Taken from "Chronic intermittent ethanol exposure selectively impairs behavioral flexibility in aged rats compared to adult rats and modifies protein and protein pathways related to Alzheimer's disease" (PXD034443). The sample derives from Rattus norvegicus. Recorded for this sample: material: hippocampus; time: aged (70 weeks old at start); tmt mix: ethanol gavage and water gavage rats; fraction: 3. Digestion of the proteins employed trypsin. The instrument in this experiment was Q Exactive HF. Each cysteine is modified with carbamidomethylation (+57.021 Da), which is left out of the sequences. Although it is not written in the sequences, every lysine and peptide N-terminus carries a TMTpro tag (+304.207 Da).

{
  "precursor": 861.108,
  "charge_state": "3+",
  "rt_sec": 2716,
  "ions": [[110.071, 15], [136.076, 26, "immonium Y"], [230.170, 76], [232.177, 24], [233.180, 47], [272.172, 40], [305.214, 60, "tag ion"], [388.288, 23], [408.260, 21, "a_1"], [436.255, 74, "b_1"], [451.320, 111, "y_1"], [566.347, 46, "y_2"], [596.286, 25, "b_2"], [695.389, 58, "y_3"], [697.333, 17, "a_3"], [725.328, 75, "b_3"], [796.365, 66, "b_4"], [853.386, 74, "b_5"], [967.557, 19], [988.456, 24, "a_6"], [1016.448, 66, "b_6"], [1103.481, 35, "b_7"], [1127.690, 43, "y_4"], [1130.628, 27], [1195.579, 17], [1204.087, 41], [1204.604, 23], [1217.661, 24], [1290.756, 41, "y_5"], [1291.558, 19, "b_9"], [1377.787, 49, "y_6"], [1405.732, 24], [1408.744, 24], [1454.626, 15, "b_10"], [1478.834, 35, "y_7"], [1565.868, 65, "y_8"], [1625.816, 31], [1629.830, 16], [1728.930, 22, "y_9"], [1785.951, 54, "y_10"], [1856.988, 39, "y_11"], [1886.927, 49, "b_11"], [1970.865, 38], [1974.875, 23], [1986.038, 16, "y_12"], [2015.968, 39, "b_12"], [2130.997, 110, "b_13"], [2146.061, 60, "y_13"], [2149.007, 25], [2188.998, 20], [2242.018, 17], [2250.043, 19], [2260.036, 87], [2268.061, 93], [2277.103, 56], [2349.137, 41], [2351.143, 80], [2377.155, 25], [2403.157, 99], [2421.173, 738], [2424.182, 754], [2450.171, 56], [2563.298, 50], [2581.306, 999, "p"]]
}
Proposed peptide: MCEAGYSTSYKEDK
Posterior probability: 99%
Chemical formula: C93[13C]21H180N20[15N]6O36S2 | Calculated monoisotopic mass: 2580.3022 Da | Matched intensity: 47% | Backbone bonds with an ion: 13 of 13 | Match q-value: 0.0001 | Protein's organism: Rattus norvegicus | Observed mass: 2580.302 Da